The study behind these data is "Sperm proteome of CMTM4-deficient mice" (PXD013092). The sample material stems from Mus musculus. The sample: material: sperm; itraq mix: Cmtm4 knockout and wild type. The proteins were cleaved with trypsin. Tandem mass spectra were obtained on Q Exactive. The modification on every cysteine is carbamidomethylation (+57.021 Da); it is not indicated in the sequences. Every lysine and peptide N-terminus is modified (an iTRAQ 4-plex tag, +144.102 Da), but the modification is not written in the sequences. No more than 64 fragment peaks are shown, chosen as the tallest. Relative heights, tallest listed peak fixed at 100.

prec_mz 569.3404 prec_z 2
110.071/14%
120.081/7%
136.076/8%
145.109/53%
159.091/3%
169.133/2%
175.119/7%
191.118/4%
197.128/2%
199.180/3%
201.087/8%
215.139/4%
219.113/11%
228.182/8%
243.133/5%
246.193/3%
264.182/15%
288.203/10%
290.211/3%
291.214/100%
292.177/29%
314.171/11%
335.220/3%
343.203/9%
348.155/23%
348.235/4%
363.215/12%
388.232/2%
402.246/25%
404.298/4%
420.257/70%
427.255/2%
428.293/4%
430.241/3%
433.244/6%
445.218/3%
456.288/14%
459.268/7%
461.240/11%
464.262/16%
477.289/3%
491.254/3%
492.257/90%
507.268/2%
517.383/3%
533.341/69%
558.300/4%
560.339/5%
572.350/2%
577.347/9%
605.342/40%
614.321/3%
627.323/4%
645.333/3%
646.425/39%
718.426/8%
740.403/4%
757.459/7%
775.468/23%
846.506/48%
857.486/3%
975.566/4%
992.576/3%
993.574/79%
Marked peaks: y1 +K 291.214 | y2 +E 420.257 | y3 +I 533.341 | y4 +I 646.425 | y5 +E 775.468 | y6 +A 846.506 | b1 +F 292.177 | b2 +A 363.215 | b3 +E 492.257 | b4 +I 605.342 | b5 +I 718.426 | y2-H2O 402.246 | y5-H2O 757.459 | a1 264.182 | a2 335.220 | a3 464.262 | a4 577.347 | precursor-H2O++ 560.339 | int. AE 201.087 | int. EI-CO 215.139 | int. EI 243.133 | int. AEI 314.171 | int. AEII 427.255 | immonium F 120.081 | intact tag 145.109
Proposed peptides:
- FAEIIEK (prob. 0.99)
Theoretical neutral mass: 1136.6685 Da; Matched intensity: 71%; Bonds covered: 6 of 6; Source protein: Cytosol aminopeptidase (Lap3, Q9CPY7); Organism: Mus musculus